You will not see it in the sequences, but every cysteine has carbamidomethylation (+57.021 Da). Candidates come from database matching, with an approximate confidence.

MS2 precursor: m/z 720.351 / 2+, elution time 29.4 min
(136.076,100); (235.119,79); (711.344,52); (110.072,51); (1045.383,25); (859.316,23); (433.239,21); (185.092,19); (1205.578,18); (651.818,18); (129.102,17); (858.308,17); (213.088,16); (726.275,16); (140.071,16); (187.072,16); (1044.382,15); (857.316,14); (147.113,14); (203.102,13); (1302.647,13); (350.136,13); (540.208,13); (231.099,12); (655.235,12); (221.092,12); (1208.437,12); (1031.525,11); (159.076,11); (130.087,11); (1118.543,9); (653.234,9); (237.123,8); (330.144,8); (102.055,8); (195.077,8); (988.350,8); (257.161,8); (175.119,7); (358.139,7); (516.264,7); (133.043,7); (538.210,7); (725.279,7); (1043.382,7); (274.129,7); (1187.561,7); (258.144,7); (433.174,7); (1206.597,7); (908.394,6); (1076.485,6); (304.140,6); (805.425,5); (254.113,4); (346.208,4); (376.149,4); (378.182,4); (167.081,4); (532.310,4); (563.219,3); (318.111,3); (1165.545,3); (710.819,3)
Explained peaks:
102.055 → imm(E)
110.072 → imm(H)
129.102 → y1-18
130.087 → y1-17
133.043 → imm(C(cam))
147.113 → y1
235.119 → b2
257.161 → y2-18
258.144 → y2-17
304.140 → b3-18
346.208 → y3
433.239 → y4
516.264 → y9^2+
532.310 → y5
651.818 → y12^2+
711.344 → parent-18^2+
805.425 → y7
908.394 → b8
1031.525 → y9
1076.485 → b10-18
1118.543 → y10
1165.545 → b11
1187.561 → y11-18
1205.578 → y11
1302.647 → y12
Best match: HPSSPECLVSAQK
P(correct): 99%
Other contenders: none found
Mods: only the fixed ones
Formula: C60H98N18O21S
Monoisotopic mass: 1438.6875 Da
Intensity explained: 44%
Bond coverage: 10 of 12
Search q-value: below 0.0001
From protein: Nuclear mitotic apparatus protein 1 (NUMA1, Q14980)
Protein positions: 74-86
Observed mass: 1438.687 Da
Order not shown by the fragments: P5-E6, C7-L8

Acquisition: Species of origin: Homo sapiens. Experimental condition: material: tumor tissue; clinical group: adamantinomatous craniopharyngioma. Protease: trypsin. These are HCD spectra acquired on Q Exactive Plus.